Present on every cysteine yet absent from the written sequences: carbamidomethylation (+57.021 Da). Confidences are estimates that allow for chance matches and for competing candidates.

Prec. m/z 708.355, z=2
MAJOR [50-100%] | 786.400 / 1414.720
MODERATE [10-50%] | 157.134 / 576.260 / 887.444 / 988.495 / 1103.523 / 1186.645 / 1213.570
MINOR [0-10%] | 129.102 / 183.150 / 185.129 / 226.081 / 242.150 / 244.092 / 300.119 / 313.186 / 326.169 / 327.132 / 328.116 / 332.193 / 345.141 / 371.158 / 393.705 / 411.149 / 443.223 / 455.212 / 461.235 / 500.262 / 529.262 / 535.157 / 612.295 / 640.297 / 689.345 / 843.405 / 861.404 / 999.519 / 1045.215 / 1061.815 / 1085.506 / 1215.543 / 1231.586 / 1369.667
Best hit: ALQDTTPIDEGQK (99%)
Modifications: none
Share of listed intensity explained: 59%
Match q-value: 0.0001
Measured neutral mass: 1414.695 Da
What each peak is:
  129.10 y1-H2O
  157.13 a2
  185.13 b2
  242.15 internal-LQ
  244.09 internal-QD
  313.19 b3
  326.17 internal-PID
  327.13 internal-QDT-H2O
  332.19 y3
  345.14 internal-QDT
  393.71 y7++
  443.22 y4-H2O
  455.21 internal-PIDE
  461.24 y4
  529.26 b5
  576.26 y5
  612.30 b6-H2O
  640.30 internal-PIDEGQ
  689.35 y6
  786.40 y7
  887.44 y8
  988.50 y9
  1085.51 y10-H2O
  1103.52 y10
  1213.57 y11-H2O
  1231.59 y11

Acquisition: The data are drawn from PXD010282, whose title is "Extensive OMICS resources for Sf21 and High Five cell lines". Species listed for the study: Spodoptera frugiperda and Trichoplusia ni. Sample conditions: strain: High Five; material: cells; extract: tryptic peptides, high pH reversed-phase prefractionated; method: MaxQuant Andromeda peak list, HCD FTMS. The proteins had been digested by trypsin. Note that fragments of known charge are reported as if singly charged.